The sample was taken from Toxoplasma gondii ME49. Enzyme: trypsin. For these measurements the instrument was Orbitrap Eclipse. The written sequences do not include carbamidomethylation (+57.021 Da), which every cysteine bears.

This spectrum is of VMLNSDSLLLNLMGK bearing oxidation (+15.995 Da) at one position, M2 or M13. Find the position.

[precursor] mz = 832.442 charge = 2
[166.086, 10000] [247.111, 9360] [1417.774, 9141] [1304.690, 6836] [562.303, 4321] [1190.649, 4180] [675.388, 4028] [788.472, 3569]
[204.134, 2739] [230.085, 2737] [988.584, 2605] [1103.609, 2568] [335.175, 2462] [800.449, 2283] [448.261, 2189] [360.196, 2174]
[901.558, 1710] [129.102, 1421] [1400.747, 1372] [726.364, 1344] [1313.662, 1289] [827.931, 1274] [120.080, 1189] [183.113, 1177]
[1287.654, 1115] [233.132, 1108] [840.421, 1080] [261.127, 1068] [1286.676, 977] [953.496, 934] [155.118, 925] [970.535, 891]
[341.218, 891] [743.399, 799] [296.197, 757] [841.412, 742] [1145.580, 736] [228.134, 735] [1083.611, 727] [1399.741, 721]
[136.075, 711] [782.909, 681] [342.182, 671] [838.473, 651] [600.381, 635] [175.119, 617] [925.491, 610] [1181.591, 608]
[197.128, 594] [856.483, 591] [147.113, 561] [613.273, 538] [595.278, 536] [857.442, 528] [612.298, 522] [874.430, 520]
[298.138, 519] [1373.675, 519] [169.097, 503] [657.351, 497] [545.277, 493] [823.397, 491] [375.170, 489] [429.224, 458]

With the modification on M2 there is a fit to b2 at 247.111, y12 at 1304.690 and y13 at 1417.774; with it on M13 there is not. The position is M2, as in VM[Oxidation]LNSDSLLLNLMGK.

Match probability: 99%
Assigned peaks:
- y1-H2O, 129.102
- y1, 147.113
- b2-CH4SO, 183.113
- y2, 204.134
- int. LN, 228.134
- int. M[Oxidation]L-CO, 233.132
- b2, 247.111
- int. M[Oxidation]L, 261.127
- b3-CH4SO, 296.197
- y3, 335.175
- int. LLN, 341.218
- b3-H2O, 342.182
- b3, 360.196
- int. M[Oxidation]LN, 375.170
- y4, 448.261
- y5-NH3, 545.277
- y5, 562.303
- b6-CH4SO, 612.298
- y6, 675.388
- y14++, 782.909
- y7, 788.472
- precursor-CH4SO++, 800.449
- y8, 901.558
- y9, 988.584
- y10, 1103.609
- y11, 1190.649
- y12-H2O, 1286.676
- y12-NH3, 1287.654
- y12, 1304.690
- y13-NH3, 1400.747
- y13, 1417.774